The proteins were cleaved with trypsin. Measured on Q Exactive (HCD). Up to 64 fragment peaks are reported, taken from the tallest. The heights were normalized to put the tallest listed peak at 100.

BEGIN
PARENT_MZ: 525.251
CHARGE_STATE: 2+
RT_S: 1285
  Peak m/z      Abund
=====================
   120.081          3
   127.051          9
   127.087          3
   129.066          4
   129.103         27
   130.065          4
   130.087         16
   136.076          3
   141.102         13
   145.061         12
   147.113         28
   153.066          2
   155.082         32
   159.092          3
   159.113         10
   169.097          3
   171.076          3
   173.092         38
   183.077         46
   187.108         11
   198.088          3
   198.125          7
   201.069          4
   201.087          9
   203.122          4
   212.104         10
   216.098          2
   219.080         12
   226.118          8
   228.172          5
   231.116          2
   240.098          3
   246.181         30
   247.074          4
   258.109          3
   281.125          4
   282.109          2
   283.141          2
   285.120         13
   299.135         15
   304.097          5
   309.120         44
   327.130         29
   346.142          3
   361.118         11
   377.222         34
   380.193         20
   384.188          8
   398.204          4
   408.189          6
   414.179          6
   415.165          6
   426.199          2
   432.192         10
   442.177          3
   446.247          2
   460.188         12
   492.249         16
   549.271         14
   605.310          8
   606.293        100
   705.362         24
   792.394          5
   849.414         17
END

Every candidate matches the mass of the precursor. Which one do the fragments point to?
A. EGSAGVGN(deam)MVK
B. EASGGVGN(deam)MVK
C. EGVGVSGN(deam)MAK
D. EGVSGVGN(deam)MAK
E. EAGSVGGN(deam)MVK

E, namely EAGSVGGN(deam)MVK.

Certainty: 0.99
Ions assigned: 147.113 y1, 246.181 y2, 377.222 y3, 492.249 y4, 549.271 y5, 606.293 y6, 705.362 y7, 792.394 y8, 849.414 y9, 201.087 b2, 258.109 b3, 129.103 y1-H2O, 130.087 y1-NH3, 228.172 y2-H2O, 183.077 b2-H2O, 240.098 b3-H2O, 327.130 b4-H2O, 426.199 b5-H2O, 173.092 a2, 127.051 GS-H2O internal, 129.066 AG internal, 145.061 GS internal, 159.113 SV-CO internal, 169.097 SV-H2O internal, 187.108 SV internal, 198.088 AGS-H2O internal, 203.122 MV-CO internal, 216.098 AGS internal, 219.080 N(deam)M-CO internal, 231.116 MV internal, 247.074 N(deam)M internal, 304.097 GN(deam)M internal, 346.142 N(deam)MV internal, 361.118 GGN(deam)M internal